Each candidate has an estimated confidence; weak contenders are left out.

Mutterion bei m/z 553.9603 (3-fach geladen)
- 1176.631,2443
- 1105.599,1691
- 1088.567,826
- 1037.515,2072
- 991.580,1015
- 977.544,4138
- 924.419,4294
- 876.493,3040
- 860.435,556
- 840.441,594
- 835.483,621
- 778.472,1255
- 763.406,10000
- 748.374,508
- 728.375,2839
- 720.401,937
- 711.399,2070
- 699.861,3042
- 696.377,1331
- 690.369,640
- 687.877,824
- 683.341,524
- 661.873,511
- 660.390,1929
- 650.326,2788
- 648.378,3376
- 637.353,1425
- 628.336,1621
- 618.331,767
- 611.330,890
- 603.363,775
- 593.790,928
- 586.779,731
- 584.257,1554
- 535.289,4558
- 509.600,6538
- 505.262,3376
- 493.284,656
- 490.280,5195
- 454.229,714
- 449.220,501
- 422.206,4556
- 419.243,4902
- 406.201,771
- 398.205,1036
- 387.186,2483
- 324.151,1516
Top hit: GDLTPAQTLDLLC[Propionamide]TK
ID confidence: moderate
Fragment annotation: 387.186 (b4), 398.205 (int TPAQ), 422.206 (y3), 535.289 (y4), 628.336 (y11-H2O^2), 637.353 (y11^2), 648.378 (y5), 683.341 (b7), 687.877 (y12^2), 763.406 (y6), 876.493 (y7), 977.544 (y8), 1088.567 (y9-NH3), 1105.599 (y9), 1176.631 (y10)

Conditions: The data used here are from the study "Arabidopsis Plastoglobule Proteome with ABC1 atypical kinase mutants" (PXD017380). In terms of species, the sample is from Arabidopsis thaliana. Recorded for this sample: strain: Col-0; time: 2.5 weeks growth; medium: soil, 16 hour photoperiod. Digestion: trypsin. Run on Q Exactive.